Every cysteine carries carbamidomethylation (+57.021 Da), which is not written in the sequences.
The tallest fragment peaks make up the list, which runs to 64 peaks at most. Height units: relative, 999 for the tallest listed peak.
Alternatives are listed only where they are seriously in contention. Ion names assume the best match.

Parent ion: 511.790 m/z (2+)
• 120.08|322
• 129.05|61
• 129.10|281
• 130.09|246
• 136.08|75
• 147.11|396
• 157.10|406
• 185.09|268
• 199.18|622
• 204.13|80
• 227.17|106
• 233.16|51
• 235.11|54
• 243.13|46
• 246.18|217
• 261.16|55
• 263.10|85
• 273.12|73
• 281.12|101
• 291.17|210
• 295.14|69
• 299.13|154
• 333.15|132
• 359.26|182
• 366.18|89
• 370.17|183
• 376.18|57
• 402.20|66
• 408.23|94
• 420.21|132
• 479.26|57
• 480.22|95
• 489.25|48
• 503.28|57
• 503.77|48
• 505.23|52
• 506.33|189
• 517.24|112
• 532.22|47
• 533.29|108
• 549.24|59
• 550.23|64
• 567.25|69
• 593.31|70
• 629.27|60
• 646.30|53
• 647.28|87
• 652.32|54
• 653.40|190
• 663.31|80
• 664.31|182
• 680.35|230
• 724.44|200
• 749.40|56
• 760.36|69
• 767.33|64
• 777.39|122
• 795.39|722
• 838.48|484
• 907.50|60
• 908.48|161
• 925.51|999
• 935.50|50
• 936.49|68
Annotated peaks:
  147.11 y1 +K
  246.18 y2 +V
  359.26 y3 +L
  506.33 y4 +F
  653.40 y5 +F
  724.44 y6 +A
  838.48 y7 +N
  925.51 y8 +S
  185.09 b2 +PS
  299.13 b3 +N
  370.17 b4 +A
  517.24 b5 +F
  664.31 b6 +F
  777.39 b7 +L
  129.10 y1-H2O
  130.09 y1-NH3
  907.50 y8-H2O
  908.48 y8-NH3
  281.12 b3-H2O
  646.30 b6-H2O
  647.28 b6-NH3
  760.36 b7-NH3
  157.10 a2
  489.25 a5
  749.40 a7
  233.16 internal FL-CO
  261.16 internal FL
  273.12 internal SNA
  295.14 internal FF
  333.15 internal NAF
  366.18 internal AFF
  408.23 internal FFL
  479.26 internal AFFL
  480.22 internal NAFF
  120.08 imm. F
Possible peptides: {"PSNAFFLVK": 0.90}
Mods: none; Chemical formula: C50H75N11O12; Monoisotopic mass: 1021.5597 Da; Bonds covered: 8 of 8; Protein: Transcriptional enhancer factor TEF-3 (TEAD4, Q15561); Measured neutral mass: 1021.565 Da

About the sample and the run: Taxonomy: Homo sapiens. The method of fragmentation was HCD.